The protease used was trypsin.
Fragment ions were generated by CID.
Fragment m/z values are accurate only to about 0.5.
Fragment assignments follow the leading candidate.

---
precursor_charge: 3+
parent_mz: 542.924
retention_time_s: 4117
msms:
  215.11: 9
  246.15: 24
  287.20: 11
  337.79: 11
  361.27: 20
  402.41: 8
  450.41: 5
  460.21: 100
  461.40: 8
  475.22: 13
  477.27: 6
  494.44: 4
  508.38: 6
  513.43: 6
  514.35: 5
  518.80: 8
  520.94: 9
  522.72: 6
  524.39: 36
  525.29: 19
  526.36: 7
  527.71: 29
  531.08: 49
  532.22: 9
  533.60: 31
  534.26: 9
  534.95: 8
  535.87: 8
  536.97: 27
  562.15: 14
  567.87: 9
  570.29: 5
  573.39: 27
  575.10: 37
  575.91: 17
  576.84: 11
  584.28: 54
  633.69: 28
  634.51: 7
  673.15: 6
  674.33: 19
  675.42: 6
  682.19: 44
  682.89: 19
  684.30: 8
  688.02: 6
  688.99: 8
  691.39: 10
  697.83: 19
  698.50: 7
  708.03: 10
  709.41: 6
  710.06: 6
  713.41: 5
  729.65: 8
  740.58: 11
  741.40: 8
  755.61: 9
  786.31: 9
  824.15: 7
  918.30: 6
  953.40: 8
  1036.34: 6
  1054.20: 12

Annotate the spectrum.
b2 215.11, y2 246.15, y5++ 287.20, y6++ 337.79, y3 361.27, y7++ 402.41, y4 460.21, y4 13C 461.40, b4 475.22, b8++ 477.27, b9-H2O++ 518.80, y9-H2O++ 524.39, b9++ 527.71, y9++ 533.60, parent-H2O+++ 536.97, b5 562.15, y10-H2O++ 567.87, y5 573.39, b10-H2O++ 575.10, b10++ 584.28, y6 674.33, y6 13C 675.42, b12-H2O++ 682.19, b12++ 691.39, b6 709.41, b7 824.15, y8 918.30, b8 953.40, b9-H2O 1036.34, b9 1054.20

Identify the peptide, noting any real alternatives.
VDEMSFDETLVDVK
Probability correct: 0.99

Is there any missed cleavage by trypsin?
None present.

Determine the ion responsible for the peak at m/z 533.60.
That's y9++ at m/z 533.60, in other words the last 9 residues (FDETLVDVK), charge 2+.

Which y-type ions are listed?
y2, y3, y4, y5, y6, y7, y8 and y9.